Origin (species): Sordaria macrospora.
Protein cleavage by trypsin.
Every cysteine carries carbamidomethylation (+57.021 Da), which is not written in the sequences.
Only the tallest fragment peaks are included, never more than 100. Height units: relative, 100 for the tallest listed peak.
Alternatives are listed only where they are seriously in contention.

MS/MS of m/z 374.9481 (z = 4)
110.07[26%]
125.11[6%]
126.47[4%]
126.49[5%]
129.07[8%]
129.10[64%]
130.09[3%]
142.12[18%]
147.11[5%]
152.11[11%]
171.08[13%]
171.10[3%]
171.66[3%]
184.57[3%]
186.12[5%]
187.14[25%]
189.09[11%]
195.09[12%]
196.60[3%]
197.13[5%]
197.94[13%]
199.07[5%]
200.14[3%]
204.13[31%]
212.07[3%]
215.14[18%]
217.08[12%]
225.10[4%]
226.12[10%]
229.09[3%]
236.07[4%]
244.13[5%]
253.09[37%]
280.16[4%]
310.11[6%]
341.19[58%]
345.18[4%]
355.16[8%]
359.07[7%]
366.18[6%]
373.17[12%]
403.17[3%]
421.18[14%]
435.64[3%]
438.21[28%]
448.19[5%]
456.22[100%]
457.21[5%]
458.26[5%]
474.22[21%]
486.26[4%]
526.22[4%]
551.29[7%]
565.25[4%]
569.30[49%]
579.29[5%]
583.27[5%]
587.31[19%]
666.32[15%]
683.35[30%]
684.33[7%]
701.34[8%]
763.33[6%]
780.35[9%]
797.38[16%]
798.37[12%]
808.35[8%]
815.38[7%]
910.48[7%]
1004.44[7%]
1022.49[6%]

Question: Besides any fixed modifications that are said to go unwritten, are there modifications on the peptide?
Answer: No modifications to list.

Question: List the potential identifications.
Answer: LTDKELNNIDHGK, probability 0.99

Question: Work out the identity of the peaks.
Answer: y1 147.11, y2 204.13, y3 341.19, y3++ 171.10, y4 456.22, y5 569.30, y6 683.35, y7 797.38, y8 910.48, b2 215.14, b4 458.26, b5 587.31, y1-H2O 129.10, y1-NH3 130.09, y2-H2O 186.12, y4-H2O 438.21, y5-H2O 551.29, y6-NH3 666.32, y7-NH3 780.35, y9-NH3 1022.49, b2-H2O 197.13, a2 187.14, internal TD-CO 189.09, internal HG 195.09, internal TD-H2O 199.07, internal TD 217.08, internal DH-CO 225.10, internal NN 229.09, internal DK 244.13, internal DH 253.09, internal DHG 310.11, internal TDK 345.18, internal DKE-H2O 355.16, internal IDH 366.18, internal DKE 373.17, internal TDKE 474.22, immonium H 110.07

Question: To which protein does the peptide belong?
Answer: MIF4G domain-containing protein (SMACR_02142, A0A8S8ZRA9), residues 625 to 637.

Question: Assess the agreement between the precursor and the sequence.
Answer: By calculation the m/z is 374.9480, which means an error of +0.1 ppm.

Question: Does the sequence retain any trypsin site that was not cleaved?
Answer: Cleavage was missed after K4, for a total of 1.

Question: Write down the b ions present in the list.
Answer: b2, b4 and b5.